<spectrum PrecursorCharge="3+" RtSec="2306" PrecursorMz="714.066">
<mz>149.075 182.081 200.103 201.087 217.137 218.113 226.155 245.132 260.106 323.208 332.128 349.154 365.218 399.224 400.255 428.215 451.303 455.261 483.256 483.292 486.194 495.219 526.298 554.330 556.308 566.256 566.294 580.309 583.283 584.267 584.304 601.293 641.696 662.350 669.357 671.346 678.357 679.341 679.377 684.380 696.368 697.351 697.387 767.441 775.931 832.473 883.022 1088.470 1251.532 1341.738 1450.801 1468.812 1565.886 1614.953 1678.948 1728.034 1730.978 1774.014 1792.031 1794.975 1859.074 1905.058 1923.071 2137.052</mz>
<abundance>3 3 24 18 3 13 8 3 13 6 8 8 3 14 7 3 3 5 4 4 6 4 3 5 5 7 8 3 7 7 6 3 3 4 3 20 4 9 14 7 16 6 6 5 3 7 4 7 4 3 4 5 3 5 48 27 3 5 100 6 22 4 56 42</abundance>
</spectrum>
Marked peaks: y2 +QA at 218.113; y3 +M at 349.154; b2 +KP at 226.155; b3 +P at 323.208; b4 +K at 451.303; b12 2+ at 684.380; b13 +T at 1468.812; b15 +PL at 1678.948; b16 +L at 1792.031; b17 +M at 1923.071; y2-H2O at 200.103; y2-NH3 at 201.087; y3-NH3 at 332.128; b13-H2O at 1450.801; b15-CH4SO at 1614.953; b16-CH4SO at 1728.034; b16-H2O at 1774.014; b17-CH4SO at 1859.074; b17-H2O at 1905.058; internal LM-CO at 217.137; internal LM at 245.132; internal MQ at 260.106
Putative IDs:
1) KPPKPVSKM[Oxidation]RMATPLLMQA, probability 0.50
2) KPPKPVSKMRM[Oxidation]ATPLLMQA, probability 0.50
Positional isomers that this scan does not fully resolve.
Neutral mass: 2139.176 Da

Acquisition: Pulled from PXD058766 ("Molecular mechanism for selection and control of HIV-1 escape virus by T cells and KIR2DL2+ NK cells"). The study's record names Homo sapiens and Human immunodeficiency virus 1. Conditions of this sample: strain: CD4.221-C*12:02; material: B lymphoblastoid cells; treatment: HIV-1 NL4-3 PolV472A infection; genotype: virus Pol V472A mutant; time: 3 days post infection; extract: HLA class I peptides (W6/32 immunoprecipitation); fraction: odd fraction pool. Which protease was used? None; the peptides were measured undigested. Instrument of acquisition: Q Exactive HF.